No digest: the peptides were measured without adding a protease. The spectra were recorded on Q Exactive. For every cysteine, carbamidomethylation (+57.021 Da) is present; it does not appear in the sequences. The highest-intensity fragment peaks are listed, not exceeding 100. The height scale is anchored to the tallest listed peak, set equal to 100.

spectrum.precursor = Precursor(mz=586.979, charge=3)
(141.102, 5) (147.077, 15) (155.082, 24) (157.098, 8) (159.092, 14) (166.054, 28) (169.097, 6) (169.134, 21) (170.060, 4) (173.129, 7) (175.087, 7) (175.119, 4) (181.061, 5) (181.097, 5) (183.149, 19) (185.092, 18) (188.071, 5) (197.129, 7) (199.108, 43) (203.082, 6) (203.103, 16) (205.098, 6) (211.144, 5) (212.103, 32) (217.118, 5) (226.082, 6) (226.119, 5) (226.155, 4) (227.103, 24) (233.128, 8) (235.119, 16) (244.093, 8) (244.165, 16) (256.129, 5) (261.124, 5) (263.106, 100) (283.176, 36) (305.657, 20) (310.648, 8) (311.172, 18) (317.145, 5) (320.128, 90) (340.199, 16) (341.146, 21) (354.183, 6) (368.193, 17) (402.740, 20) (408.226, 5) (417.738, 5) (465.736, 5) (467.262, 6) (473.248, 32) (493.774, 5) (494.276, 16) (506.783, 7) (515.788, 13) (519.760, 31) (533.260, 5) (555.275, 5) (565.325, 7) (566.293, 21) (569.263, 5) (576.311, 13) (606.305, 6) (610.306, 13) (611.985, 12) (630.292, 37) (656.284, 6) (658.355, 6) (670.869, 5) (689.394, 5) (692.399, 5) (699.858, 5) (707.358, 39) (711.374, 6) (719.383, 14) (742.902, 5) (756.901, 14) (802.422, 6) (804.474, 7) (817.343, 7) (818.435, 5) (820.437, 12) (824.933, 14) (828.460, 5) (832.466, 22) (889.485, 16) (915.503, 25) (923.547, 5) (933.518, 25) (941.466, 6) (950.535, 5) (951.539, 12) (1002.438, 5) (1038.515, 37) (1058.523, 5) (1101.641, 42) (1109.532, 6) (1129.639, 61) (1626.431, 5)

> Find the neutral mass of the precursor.
Evaluating 3 × (m/z − 1.00728) gives 1757.915 Da.

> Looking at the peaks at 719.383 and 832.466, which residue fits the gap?
Gap: 113.083 | Match: leucine or isoleucine (L/I) | Residue mass: 113.084

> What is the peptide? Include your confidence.
KERASFITPVPGGVGPM[Oxidation], high

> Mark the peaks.
y1 166.054
y2 263.106
y3 320.128
y7 630.292
b6 719.383
b7 832.466
b8 933.518
b8^2+ 467.262
b9^2+ 515.788
b10 1129.639
b10^2+ 565.325
b13^2+ 670.869
y2-CH4SO 199.108
y3-CH4SO 256.129
y7-CH4SO 566.293
b7-NH3^2+ 408.226
b8-H2O 915.503
b9-H2O^2+ 506.783
a7 804.474
a10 1101.641
int. PGG 212.103
int. VPGG 311.172
int. PGGVG 368.193

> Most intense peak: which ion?
m/z 263.106: y2, the last 2 residues (PM), charge 1+.

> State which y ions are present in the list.
y1, y2, y3 and y7.

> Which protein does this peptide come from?
C-1-tetrahydrofolate synthase, cytoplasmic (Mthfd1, Q922D8, Mus musculus), residues 262 to 278.